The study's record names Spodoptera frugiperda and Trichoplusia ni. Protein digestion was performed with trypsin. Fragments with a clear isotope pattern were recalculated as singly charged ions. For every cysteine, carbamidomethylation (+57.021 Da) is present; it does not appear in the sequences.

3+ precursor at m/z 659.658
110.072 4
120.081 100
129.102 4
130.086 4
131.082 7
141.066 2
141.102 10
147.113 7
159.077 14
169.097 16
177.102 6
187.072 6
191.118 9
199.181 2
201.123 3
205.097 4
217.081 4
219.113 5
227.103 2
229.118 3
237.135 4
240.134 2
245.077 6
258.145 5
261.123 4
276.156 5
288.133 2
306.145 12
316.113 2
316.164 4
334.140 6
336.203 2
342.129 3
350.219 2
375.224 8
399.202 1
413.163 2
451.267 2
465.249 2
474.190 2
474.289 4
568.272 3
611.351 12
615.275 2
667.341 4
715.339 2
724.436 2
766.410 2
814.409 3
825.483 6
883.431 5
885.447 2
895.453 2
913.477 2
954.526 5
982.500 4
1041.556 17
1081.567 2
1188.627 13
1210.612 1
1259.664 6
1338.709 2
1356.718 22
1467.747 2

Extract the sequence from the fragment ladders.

The precursor appears at m/z 659.658 with charge 3+; its neutral mass is 1975.952 Da.

We read the y series from the C-terminus, starting from water plus a proton (19.018):
y1 147.113: +128.095 = K
y2 276.156: +129.043 = E
y3 375.224: +99.068 = V
y4 474.289: +99.065 = V
y5 611.351: +137.062 = H
y6 724.436: +113.085 = L/I
y7 825.483: +101.047 = T
y8 954.526: +129.043 = E
y9 1041.556: +87.030 = S
y10 1188.627: +147.071 = F
y11 1259.664: +71.037 = A
y12 1356.718: +97.054 = P
Taking the last y ion from MH+ leaves 620.24 = residues left unassigned

b-ion ladder, read starting at the N-terminus, from a single proton (1.007):
b2 159.077: +158.070 = a gap consistent with A + S, or G + T
b3 306.145: +147.068 = F

From b 306.145, y 1356.718 and the neutral mass: 315.10 = a gap consistent with E + W

What the steps support is <158.070>F<315.10>PAFSETLHVVEK; they leave the rest open. L is written for L/I.

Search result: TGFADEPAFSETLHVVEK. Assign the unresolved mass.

- TG: calculated 158.069, observed 158.070
- ADE: calculated 315.107, observed 315.10
Peptide mass: 1975.953 Da (calculated).

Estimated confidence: very likely
Close rivals: TGFADEPAFSETIHVVEK (long shot)
Ions assigned (top candidate): y1 +K = 147.113; y2 +E = 276.156; y3 +V = 375.224; y4 +V = 474.289; y5 +H = 611.351; y6 +L = 724.436; y7 +T = 825.483; y8 +E = 954.526; y9 +S = 1041.556; y10 +F = 1188.627; y11 +A = 1259.664; y12 +P = 1356.718; b2 +TG = 159.077; b3 +F = 306.145; y1-H2O = 129.102; y1-NH3 = 130.086; y2-H2O = 258.145; y12-H2O = 1338.709; y13-H2O = 1467.747; b2-H2O = 141.066; b3-H2O = 288.133; a2 = 131.082; int PA-CO = 141.102; int PA = 169.097; int GF-CO = 177.102; int AD = 187.072; int FA-CO = 191.118; int VE-CO = 201.123; int GF = 205.097; int SE = 217.081; int FA = 219.113; int EP = 227.103; int VE = 229.118; int HV = 237.135; int DE = 245.077; int ADE = 316.113; int PAF = 316.164; int FAD = 334.140; int HVV = 336.203; int DEP = 342.129; int LHV = 350.219; int TLHV = 451.267; int HVVE = 465.249; imm. H = 110.072; imm. F = 120.081